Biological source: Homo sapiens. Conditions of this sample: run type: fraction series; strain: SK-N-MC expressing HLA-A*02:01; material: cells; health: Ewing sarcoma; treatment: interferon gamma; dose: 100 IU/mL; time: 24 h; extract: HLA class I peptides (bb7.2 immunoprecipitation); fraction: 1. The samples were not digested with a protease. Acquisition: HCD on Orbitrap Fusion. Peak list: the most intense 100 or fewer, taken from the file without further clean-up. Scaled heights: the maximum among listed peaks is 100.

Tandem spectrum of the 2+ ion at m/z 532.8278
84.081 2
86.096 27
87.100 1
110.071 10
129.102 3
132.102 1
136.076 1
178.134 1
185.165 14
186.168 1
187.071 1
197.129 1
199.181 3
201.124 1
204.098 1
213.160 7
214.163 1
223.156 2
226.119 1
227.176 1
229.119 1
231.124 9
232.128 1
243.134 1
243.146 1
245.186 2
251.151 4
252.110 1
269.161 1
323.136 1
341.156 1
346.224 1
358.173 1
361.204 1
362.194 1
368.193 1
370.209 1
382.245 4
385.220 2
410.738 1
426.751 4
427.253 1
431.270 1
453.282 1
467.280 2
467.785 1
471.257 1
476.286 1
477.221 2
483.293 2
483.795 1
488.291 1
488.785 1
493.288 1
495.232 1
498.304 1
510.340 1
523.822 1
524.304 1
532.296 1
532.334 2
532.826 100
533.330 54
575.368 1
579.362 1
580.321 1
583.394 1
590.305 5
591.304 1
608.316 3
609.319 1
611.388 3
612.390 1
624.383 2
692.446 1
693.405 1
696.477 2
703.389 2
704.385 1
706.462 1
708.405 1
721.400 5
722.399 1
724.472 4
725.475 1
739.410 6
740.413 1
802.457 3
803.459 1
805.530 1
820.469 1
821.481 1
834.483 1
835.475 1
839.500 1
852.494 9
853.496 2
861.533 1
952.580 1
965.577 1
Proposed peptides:
* VLIDNKHLL (prob. 99%)
Formula: C49H85N13O13 | Monoisotopic mass: 1063.6390 Da | Share of listed intensity explained: 80% | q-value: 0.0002 | Source protein: RUN and FYVE domain-containing protein 1 (RUFY1, Q96T51) | Position in protein: 226-234 | Organism: Homo sapiens
Fragment assignments:
ion	m/z
Imm-K-NH3	84.081
Imm-L/I	86.096
Imm-L/I 13C	87.100
Imm-H	110.071
y1	132.102
a2	185.165
a2 13C	186.168
int(ID-CO)	201.124
b2	213.160
b2 13C	214.163
int(HL-CO)	223.156
y2-H2O	227.176
int(ID)	229.119
int(NK)	243.146
y2	245.186
int(HL)	251.151
int(DNK)	358.173
y6-H2O^2	361.204
y6^2	370.209
y3	382.245
b7^2	410.738
y7^2	426.751
y7^2 13C	427.253
b8^2	467.280
b8^2 13C	467.785
int(IDNK)	471.257
y8^2	483.293
y8^2 13C	483.795
int(NKHL)	493.288
int(DNKH)	495.232
y4	510.340
prec-H2O^2	523.822
prec^2	532.826
prec^2 13C	533.330
y5	624.383
y6-H2O	721.400
y6-H2O 13C	722.399
y6	739.410
y6 13C	740.413
b7-H2O	802.457
b7-H2O 13C	803.459
b7	820.469
y7-H2O	834.483
y7-NH3	835.475
y7	852.494
y7 13C	853.496
y8	965.577